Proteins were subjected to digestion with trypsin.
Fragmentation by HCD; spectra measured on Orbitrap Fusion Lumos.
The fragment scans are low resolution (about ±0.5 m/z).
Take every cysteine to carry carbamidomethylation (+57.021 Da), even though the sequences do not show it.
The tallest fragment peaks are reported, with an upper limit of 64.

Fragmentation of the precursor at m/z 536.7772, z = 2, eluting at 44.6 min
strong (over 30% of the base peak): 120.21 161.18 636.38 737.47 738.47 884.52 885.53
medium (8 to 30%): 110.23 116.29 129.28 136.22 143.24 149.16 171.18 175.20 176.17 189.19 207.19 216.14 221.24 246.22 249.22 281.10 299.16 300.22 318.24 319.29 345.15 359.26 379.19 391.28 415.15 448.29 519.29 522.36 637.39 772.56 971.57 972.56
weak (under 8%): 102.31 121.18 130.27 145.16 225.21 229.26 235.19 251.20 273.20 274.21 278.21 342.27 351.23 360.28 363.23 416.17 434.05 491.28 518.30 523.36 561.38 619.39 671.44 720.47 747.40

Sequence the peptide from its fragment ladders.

The precursor's neutral mass is 1071.540 Da, given m/z 536.7772 and charge 2+.

y-ion series, C-terminus onward, starting at 19.018 (water plus a proton):
y1 175.20: +156.18 = R
y2 246.22: +71.02 = A
y3 359.26: +113.04 = L/I
y4 522.36: +163.10 = Y
y5 636.38: +114.02 = N
y6 737.47: +101.09 = T
y7 884.52: +147.05 = F
y8 971.57: +87.05 = S
Gap between the last y ion and the whole peptide (MH+): 100.98 = T

Calculated mass 1071.535 Da; matched peptide TSFTNYLAR. The mass differences alone cannot distinguish L from I.

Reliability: secure, 99%
Fragment matches: 120.21 imm(F), 136.22 imm(Y), 161.18 a2, 171.18 b2-H2O, 175.20 y1, 189.19 b2, 229.26 y2-NH3, 246.22 y2, 318.24 b3-H2O, 342.27 y3-NH3, 359.26 y3, 360.28 y3+i, 522.36 y4, 619.39 y5-NH3, 636.38 y5, 637.39 y5+i, 720.47 y6-NH3, 737.47 y6, 738.47 y6+i, 884.52 y7, 885.53 y7+i, 971.57 y8, 972.56 y8+i